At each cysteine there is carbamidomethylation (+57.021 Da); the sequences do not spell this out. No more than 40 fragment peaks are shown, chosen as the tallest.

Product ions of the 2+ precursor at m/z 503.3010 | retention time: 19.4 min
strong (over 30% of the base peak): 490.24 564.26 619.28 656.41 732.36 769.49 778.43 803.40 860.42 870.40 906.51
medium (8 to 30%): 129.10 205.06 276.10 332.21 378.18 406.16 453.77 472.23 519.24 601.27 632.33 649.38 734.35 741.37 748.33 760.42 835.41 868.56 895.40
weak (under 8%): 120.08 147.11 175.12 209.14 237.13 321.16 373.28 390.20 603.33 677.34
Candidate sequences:
- VKEFELIK | 0.90
Share of listed intensity explained: 16% | Bonds covered: 5 of 7 | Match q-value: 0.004 | Protein match: 50S ribosomal protein L5, chloroplastic (PPAR00522_LOCUS14896, A0A7S0V900) | Residues: 85-92 | Residues the ladder does not order: F4-E5
Peak annotations: 778.43 y6, 129.10 y1-H2O, 649.38 y5, 453.77 y7 2+, 760.42 y6-H2O, 147.11 y1, 120.08 immonium F, 373.28 y3

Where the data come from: organism=Polytomella sp. SAG 198.80. Experimental condition: strain: SAG 198.80; material: cells; medium: HAP medium with acetate (1 gC/L); time: exponential growth phase. The proteins were cleaved with trypsin. The peptides were measured on Q Exactive HF.